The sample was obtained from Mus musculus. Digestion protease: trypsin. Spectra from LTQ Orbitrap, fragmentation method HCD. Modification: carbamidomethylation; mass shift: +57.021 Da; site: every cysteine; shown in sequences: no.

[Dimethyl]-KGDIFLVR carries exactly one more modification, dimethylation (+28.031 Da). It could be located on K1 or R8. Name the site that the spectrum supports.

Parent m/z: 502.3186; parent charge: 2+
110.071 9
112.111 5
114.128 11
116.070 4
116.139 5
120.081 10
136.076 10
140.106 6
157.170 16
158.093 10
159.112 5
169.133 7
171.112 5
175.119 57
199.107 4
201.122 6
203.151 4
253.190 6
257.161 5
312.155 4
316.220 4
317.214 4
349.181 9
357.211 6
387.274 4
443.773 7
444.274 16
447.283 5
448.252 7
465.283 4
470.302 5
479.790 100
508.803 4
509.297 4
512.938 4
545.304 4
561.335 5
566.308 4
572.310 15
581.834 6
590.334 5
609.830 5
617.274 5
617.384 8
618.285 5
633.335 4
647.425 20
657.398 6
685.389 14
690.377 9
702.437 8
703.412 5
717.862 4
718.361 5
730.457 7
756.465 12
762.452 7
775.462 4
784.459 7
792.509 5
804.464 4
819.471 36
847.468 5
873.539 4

With the modification at K1, the peptide reads [Dimethyl]-K[Dimethyl]GDIFLVR. y1 at 175.119, y5 at 647.425 and y7 at 819.471: consistent with K1, not with R8.

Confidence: 0.90
Fragment annotation: 120.081: immonium F, 157.170: a1, 158.093: y1-NH3, 175.119: y1, 257.161: y2-NH3, 357.211: b3, 387.274: y3, 470.302: b4, 647.425: y5, 730.457: b6, 762.452: y6, 819.471: y7